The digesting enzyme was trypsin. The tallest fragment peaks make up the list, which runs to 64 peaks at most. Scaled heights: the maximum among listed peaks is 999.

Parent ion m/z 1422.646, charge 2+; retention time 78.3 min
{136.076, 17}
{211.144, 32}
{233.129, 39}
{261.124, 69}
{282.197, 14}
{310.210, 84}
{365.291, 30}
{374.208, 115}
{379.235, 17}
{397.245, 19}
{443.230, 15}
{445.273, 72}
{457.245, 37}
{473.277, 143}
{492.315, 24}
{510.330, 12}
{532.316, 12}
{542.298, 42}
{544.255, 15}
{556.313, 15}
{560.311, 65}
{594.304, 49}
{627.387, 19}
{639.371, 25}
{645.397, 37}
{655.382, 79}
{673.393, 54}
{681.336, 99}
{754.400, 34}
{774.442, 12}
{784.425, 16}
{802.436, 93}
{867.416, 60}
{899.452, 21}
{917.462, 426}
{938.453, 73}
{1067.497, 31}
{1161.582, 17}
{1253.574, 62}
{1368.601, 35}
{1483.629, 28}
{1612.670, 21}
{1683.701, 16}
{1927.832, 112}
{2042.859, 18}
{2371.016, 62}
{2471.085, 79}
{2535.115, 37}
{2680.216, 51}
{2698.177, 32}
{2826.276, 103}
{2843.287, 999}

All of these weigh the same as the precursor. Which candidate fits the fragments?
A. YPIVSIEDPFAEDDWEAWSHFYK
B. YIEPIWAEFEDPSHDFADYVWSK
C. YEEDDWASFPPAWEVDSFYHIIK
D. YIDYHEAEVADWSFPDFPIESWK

The answer is A, YPIVSIEDPFAEDDWEAWSHFYK.

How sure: very high
Peak identities: 917.462 = b8 | 473.277 = b4 | 374.208 = b3 | 1927.832 = y15 | 681.336 = y5 | 802.436 = b7 | 655.382 = b6-H2O | 2471.085 = y20 | 938.453 = y7 | 261.124 = b2 | 560.311 = b5 | 1253.574 = y9 | 867.416 = y6 | 673.393 = b6 | 594.304 = y4 | 542.298 = b5-H2O | 233.129 = a2 | 645.397 = a6 | 2535.115 = b21 | 457.245 = y3 | 1368.601 = y10 | 2698.177 = b22 | 211.144 = int PI | 1067.497 = y8 | 1483.629 = y11 | 639.371 = int PIVSIE | 899.452 = b8-H2O | 1612.670 = y12 | 397.245 = int PIVS | 2042.859 = y16 | 1161.582 = b10 | 136.076 = immonium Y | 1683.701 = y13 | 784.425 = b7-H2O | 774.442 = a7 | 510.330 = int PIVSI | 532.316 = a5